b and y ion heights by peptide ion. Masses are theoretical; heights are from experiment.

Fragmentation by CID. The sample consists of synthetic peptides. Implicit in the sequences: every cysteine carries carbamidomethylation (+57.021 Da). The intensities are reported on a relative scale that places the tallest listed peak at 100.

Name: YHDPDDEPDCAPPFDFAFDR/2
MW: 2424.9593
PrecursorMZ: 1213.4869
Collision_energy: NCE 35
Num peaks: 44
416.156 16 b3
437.214 3 y3
508.251 2 y4
513.209 1 b4
622.712 1 b10++
628.236 4 b5
655.320 35 y5
706.757 1 b12++
729.311 1 y12++
743.263 27 b6
755.283 1 b13++
770.347 6 y6
777.838 2 y13++
842.359 2 y14++
872.306 32 b7
886.331 1 b15++
899.872 2 y15++
917.415 4 y7
959.865 1 b16++
969.358 3 b8
995.383 1 b17++
1005.912 21 y17++
1014.468 11 y8
1063.426 10 y18++
1068.918 2 b18++
1084.385 22 b9
1111.521 100 y9
1126.431 2 b19++
1131.955 8 y19++
1182.558 17 y10
1244.416 7 b10
1315.453 60 b11
1342.589 37 y11
1412.506 6 b12
1457.615 5 y12
1509.559 3 b13
1554.668 66 y13
1656.627 3 b14
1683.711 36 y14
1771.654 27 b15
1798.738 13 y15
1913.765 1 y16
1918.722 3 b16
1989.760 2 b17

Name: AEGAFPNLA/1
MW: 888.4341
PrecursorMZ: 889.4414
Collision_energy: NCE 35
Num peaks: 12
258.108 1 b3
317.182 1 y3
329.146 1 b4
414.235 100 y4
476.214 5 b5
561.303 24 y5
573.267 2 b6
632.340 2 y6
687.310 7 b7
689.362 7 y7
800.394 71 b8
818.404 1 y8

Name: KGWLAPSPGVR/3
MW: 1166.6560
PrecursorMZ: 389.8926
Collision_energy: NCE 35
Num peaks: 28
166.108 1 y3++
175.119 6 y1
186.124 5 b2
214.634 33 y4++
243.147 4 b4++
258.150 2 y5++
274.187 2 y2
278.666 47 b5++
306.677 69 y6++
327.192 7 b6++
331.209 14 y3
342.195 5 y7++
370.708 63 b7++
372.203 26 b3
398.737 1 y8++
419.235 2 b8++
428.262 43 y4
485.287 48 b4
497.279 4 b10++
515.294 6 y5
520.288 4 y10++
556.324 100 b5
612.346 30 y6
653.377 1 b6
683.383 1 y7
740.409 12 b7
796.468 1 y8
837.462 1 b8

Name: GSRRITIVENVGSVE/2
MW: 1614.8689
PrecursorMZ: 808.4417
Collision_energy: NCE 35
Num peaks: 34
247.129 2 y2
301.162 3 b3
334.161 4 y3
391.182 5 y4
442.277 5 b8++
457.263 8 b4
490.251 7 y5
506.799 35 b9++
563.820 20 b10++
570.347 5 b5
604.294 16 y6
613.354 15 b11++
641.865 21 b12++
658.364 6 y12++
671.395 17 b6
685.381 44 b13++
733.336 18 y7
734.915 100 b14++
736.415 19 y13++
779.931 6 y14++
784.479 22 b7
832.405 7 y8
883.547 11 b8
945.489 6 y9
1012.590 16 b9
1046.536 6 y10
1126.633 4 b10
1159.620 2 y11
1225.701 2 b11
1282.723 6 b12
1315.722 6 y12
1369.755 1 b13
1468.823 2 b14
1471.823 1 y13

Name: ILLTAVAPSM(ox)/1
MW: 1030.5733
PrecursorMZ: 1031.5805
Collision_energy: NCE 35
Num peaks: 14
340.259 2 b3
350.138 29 y3
421.175 54 y4
441.307 1 b4
512.344 4 b5
520.244 11 y5
591.281 5 y6
611.413 12 b6
682.450 100 b7
692.328 7 y7
779.503 2 b8
805.412 5 y8
866.535 7 b9
918.496 1 y9

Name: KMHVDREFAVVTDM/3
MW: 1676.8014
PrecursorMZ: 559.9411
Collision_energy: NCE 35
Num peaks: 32
199.104 1 b3++
260.143 1 b2
265.085 7 y2
306.152 1 b5++
366.133 6 y3
384.203 1 b6++
397.202 2 b3
448.724 1 b7++
465.201 4 y4
496.270 2 b4
522.258 3 b8++
534.263 1 y9++
564.270 1 y5
591.777 1 y10++
607.311 22 b10++
611.297 1 b5
635.307 1 y6
641.311 1 y11++
656.845 47 b11++
707.369 46 b12++
709.840 1 y12++
764.882 100 b13++
767.398 2 b6
775.361 1 y13++
782.375 1 y7
896.441 1 b7
911.418 1 y8
1043.509 1 b8
1067.519 1 y9
1114.546 1 b9
1182.546 1 y10
1213.615 1 b10

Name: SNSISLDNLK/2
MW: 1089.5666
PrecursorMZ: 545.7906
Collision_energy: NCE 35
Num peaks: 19
202.082 17 b2
260.197 3 y2
289.114 11 b3
345.195 1 y6++
374.240 11 y3
402.198 14 b4
445.253 6 y8++
489.230 25 b5
489.267 25 y4
502.275 5 y9++
602.314 19 b6
602.351 19 y5
689.383 100 y6
717.341 4 b7
802.467 26 y7
831.384 2 b8
889.499 44 y8
944.468 3 b9
1003.542 1 y9

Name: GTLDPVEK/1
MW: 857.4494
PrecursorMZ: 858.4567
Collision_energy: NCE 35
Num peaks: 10
276.155 5 y2
375.224 2 y3
387.187 2 b4
472.277 100 y4
484.240 3 b5
583.309 11 b6
587.304 5 y5
700.388 5 y6
712.351 29 b7
801.435 1 y7

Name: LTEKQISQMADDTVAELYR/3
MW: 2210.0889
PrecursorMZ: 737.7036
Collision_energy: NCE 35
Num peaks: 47
215.139 1 b2
226.137 3 y3++
236.642 1 b4++
326.177 1 y5++
338.182 21 y2
344.182 1 b3
357.213 2 b6++
375.711 2 y6++
426.235 3 y7++
451.266 16 y3
464.759 11 b8++
472.277 4 b4
483.748 4 y8++
530.279 13 b9++
541.262 5 y9++
565.797 12 b10++
580.309 36 y4
600.335 8 b5
623.311 29 b11++
642.300 11 y11++
651.346 100 y5
680.824 30 b12++
706.330 55 y12++
713.419 48 b6
731.348 17 b13++
750.414 35 y6
780.882 86 b14++
800.451 11 b7
806.388 7 y14++
816.401 41 b15++
851.462 22 y7
870.417 5 y15++
880.922 17 b16++
928.510 38 b8
934.465 10 y16++
966.489 10 y8
998.986 11 y17++
1049.510 10 y18++
1059.550 9 b9
1081.516 21 y9
1130.587 4 b10
1152.553 7 y10
1245.614 2 b11
1283.594 4 y11
1360.641 1 b12
1411.652 1 y12
1498.684 1 y13

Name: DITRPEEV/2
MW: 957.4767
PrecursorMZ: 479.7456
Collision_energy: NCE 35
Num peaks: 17
229.118 39 b2
247.129 3 y2
292.164 1 b5++
315.166 1 y5++
330.166 8 b3
365.690 1 y6++
376.171 1 y3
421.206 25 b7++
422.232 3 y7++
473.224 32 y4
486.267 23 b4
583.320 1 b5
629.325 13 y5
712.362 13 b6
730.373 100 y6
841.405 29 b7
843.457 3 y7